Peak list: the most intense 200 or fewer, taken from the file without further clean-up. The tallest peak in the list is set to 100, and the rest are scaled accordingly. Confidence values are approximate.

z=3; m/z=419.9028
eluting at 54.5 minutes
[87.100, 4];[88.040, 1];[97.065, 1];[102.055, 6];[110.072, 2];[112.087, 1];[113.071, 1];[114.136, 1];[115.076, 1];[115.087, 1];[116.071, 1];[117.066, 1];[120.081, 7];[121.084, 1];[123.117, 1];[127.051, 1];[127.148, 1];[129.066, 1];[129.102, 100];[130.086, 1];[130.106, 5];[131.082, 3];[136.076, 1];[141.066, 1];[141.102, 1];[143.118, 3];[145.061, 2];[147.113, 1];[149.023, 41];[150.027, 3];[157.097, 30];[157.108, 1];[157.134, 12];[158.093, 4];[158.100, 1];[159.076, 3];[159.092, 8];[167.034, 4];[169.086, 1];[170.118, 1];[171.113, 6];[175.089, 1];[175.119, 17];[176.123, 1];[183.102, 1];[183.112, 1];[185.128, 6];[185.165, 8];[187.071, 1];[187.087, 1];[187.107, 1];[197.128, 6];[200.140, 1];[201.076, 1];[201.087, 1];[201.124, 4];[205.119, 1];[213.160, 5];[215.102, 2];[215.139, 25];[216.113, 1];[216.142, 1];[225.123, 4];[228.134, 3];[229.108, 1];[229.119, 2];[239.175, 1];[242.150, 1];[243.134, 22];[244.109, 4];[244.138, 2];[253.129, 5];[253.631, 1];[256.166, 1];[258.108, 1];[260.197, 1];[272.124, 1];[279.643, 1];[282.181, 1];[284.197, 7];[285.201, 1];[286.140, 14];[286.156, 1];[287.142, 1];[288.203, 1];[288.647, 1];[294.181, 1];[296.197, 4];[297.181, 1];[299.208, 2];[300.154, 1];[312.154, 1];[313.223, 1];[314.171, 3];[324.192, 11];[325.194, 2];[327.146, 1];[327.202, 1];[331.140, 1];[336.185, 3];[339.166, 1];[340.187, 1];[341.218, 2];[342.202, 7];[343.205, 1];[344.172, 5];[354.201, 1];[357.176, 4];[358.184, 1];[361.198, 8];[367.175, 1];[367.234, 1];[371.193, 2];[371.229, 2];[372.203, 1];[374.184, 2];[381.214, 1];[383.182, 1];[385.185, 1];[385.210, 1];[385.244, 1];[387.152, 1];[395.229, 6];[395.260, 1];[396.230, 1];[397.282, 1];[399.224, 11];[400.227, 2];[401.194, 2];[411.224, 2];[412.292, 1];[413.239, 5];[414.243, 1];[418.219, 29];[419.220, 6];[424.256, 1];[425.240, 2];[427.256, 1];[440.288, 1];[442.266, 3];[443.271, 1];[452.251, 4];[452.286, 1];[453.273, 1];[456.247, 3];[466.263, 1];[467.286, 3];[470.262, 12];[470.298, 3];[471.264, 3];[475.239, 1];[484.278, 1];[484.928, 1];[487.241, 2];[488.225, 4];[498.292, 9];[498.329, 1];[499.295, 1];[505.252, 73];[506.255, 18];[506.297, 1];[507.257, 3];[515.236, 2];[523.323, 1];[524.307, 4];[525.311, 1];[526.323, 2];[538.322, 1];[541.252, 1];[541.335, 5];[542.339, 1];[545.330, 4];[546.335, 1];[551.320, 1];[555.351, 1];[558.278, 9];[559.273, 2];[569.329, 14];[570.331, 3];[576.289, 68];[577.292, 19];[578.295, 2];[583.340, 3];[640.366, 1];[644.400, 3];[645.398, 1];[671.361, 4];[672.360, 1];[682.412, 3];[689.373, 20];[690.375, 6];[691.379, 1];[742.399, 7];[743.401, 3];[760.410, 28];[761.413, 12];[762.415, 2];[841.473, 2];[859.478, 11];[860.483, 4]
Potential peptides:
  GVELVALASGWR	very high, 99%
Mass error: -0.9 ppm | Backbone bonds with an ion: 10 of 11 | Protein: Putative transcriptional regulator (Ypuh-like) (scpB, Q0K9B5) | Position in protein: 54-65 | Protein's organism: Cupriavidus necator | Measured neutral mass: 1256.687 Da | Order not shown by the fragments: G1-V2
Assigned peaks: 102.055 imm(E), 112.087 imm(R-NH3), 117.066 internal SG-CO, 127.051 internal SG-H2O, 129.102 a2+, 130.106 a2+ M+1, 131.082 internal AS-CO, 141.066 internal AS-H2O, 143.118 internal VA-CO, 145.061 internal SG, 157.097 b2+, 157.108 y1-H2O+, 157.134 internal AL-CO, 158.093 y1-NH3+, 159.076 internal AS, 159.092 imm(W), 171.113 internal VA, 175.119 y1+, 176.123 y1+ M+1, 185.128 internal AL, 185.165 internal LV-CO, 201.124 internal VE-CO, 213.160 internal LV, 215.139 internal EL-CO, 216.113 internal GW-CO, 216.142 internal EL-CO M+1, 225.123 internal EL-H2O, 229.119 internal VE, 243.134 internal EL, 244.109 internal GW, 244.138 internal EL M+1, 253.129 y4++, 253.631 y4++ M+1, 256.166 internal ALA, 279.643 y5-H2O++, 284.197 internal LVA, 285.201 internal LVA M+1, 286.140 b3+, 287.142 b3+ M+1, 288.647 y5++, 324.192 internal VEL-H2O, 325.194 internal VEL-H2O M+1, 331.140 internal SGW, 336.185 y6-H2O++, 342.202 internal VEL, 343.205 internal VEL M+1, 344.172 y2-NH3+, 361.198 y2+, 371.229 a4+, 381.214 b4-H2O+, 397.282 internal LVAL, 399.224 b4+, 400.227 b4+ M+1, 401.194 y3-NH3+, 413.239 internal ELVA, 414.243 internal ELVA M+1, 418.219 y3+, 419.220 y3+ M+1, 470.298 a5+, 487.241 y4-H2O+, 488.225 y4-NH3+, 498.292 b5+, 499.295 b5+ M+1, 505.252 y4+, 506.255 y4+ M+1, 507.257 y4+ M+2, 541.335 a6+, 542.339 a6+ M+1, 551.320 b6-H2O+, 558.278 y5-H2O+, 569.329 b6+, 570.331 b6+ M+1, 576.289 y5+, 577.292 y5+ M+1, 578.295 y5+ M+2, 671.361 y6-H2O+, 672.360 y6-H2O+ M+1, 682.412 b7+, 689.373 y6+, 690.375 y6+ M+1, 691.379 y6+ M+2, 742.399 y7-H2O+, 743.401 y7-H2O+ M+1, 760.410 y7+, 761.413 y7+ M+1, 762.415 y7+ M+2, 841.473 y8-H2O+, 859.478 y8+, 860.483 y8+ M+1

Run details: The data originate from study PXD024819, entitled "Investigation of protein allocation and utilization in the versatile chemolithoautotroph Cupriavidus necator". The sample under study is from Cupriavidus necator H16. Experimental condition: strain: H16 (DSM 428); genome: GCA_000009285.2; material: whole cells; setting: chemostat steady state; medium: minimal medium, ammonium limitation (fructose carbon source); dilution rate: 0.20 per hour. The peptides result from digestion with trypsin. Spectra from Q Exactive HF, fragmentation method HCD.